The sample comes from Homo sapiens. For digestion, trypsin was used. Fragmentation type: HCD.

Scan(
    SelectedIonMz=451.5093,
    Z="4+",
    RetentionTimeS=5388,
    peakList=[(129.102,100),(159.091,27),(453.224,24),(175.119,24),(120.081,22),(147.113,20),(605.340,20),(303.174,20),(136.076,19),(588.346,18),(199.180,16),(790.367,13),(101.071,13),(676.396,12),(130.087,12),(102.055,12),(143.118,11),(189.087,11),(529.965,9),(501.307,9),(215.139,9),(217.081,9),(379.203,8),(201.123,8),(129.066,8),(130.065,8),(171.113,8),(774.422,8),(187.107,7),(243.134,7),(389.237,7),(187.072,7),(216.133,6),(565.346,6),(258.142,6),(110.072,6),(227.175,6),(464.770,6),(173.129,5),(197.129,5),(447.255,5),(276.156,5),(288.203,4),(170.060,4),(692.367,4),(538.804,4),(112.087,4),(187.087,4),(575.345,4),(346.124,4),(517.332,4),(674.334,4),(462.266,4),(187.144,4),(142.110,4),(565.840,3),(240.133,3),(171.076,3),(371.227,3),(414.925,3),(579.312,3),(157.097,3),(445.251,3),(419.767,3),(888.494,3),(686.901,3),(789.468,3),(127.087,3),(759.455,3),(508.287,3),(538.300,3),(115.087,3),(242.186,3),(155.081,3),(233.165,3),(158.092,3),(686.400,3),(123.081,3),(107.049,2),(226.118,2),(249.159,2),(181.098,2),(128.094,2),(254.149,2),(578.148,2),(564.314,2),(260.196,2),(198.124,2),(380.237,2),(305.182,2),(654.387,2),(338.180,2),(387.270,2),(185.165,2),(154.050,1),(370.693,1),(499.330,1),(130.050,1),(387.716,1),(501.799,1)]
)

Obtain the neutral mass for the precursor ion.
1802.008 Da, obtained as 4 × (m/z − 1.00728).

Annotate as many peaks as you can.
147.113,y1 +K
276.156,y2 +E
389.237,y3 +L
517.332,y4 +K
759.455,y6 +LE
380.237,y6++
888.494,y7 +E
501.307,y8++ +I
565.346,y9++ +K
414.925,y10+++ +I
686.400,y11++ +E
529.965,y13+++ +SE
216.133,b2 +SK
674.334,b6
129.102,y1-H2O
130.087,y1-NH3
258.142,y2-H2O
371.227,y3-H2O
499.330,y4-H2O
198.124,b2-H2O
447.255,parent-NH3++++
102.055,E immonium
686.901,y11++ iso1

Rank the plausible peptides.
- SKSEEIKIELEKLEK 99%

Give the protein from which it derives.
HAUS augmin-like complex subunit 1 (HAUS1, Q96CS2), residues 131 to 145.

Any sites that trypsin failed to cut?
It contains 3, located after K2, K7 and K12.

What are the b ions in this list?
b2 and b6.